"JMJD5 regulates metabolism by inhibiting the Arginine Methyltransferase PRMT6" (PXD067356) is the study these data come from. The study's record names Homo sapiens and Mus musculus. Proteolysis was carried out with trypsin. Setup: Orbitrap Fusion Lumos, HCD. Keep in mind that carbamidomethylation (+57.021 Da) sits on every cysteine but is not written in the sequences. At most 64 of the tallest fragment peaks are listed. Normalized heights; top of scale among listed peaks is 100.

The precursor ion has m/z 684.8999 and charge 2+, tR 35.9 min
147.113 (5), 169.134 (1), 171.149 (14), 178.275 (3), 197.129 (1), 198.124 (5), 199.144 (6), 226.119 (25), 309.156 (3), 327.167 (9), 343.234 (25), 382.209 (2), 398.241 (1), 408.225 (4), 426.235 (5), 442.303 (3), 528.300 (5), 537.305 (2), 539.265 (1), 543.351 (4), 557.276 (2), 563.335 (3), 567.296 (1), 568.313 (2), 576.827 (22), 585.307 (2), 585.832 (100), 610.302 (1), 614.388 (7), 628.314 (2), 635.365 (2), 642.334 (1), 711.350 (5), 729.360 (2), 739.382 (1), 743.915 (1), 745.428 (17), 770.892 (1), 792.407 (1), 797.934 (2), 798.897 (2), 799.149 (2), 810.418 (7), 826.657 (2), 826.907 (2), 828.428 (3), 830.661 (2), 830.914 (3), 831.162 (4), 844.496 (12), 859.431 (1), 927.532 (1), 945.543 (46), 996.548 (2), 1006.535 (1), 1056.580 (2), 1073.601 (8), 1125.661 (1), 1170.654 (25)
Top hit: VVPQTVMATVPVK, 99%
Mass error: +0.4 ppm | Protein: Nuclear factor related to kappa-B-binding protein (NFRKB, Q6P4R8) | Species: Homo sapiens | Order not fixed by the main ion series: P11-V12
Matched peaks:
| m/z | ion |
|---|---|
| 147.113 | y1 |
| 169.134 | internal VP-CO |
| 171.149 | a2 |
| 197.129 | internal VP |
| 198.124 | internal PQ-CO |
| 199.144 | b2 |
| 226.119 | internal PQ |
| 309.156 | internal PQT-H2O |
| 327.167 | internal PQT |
| 343.234 | y3 |
| 426.235 | internal VPQT |
| 442.303 | y4 |
| 528.300 | y10-H2O++ |
| 537.305 | y10++ |
| 543.351 | y5 |
| 557.276 | internal PQTVM |
| 576.827 | y11-H2O++ |
| 585.832 | y11++ |
| 614.388 | y6 |
| 628.314 | internal PQTVMA |
| 635.365 | y12++ |
| 745.428 | y7 |
| 844.496 | y8 |
| 927.532 | y9-H2O |
| 945.543 | y9 |
| 1056.580 | y10-NH3 |
| 1073.601 | y10 |
| 1170.654 | y11 |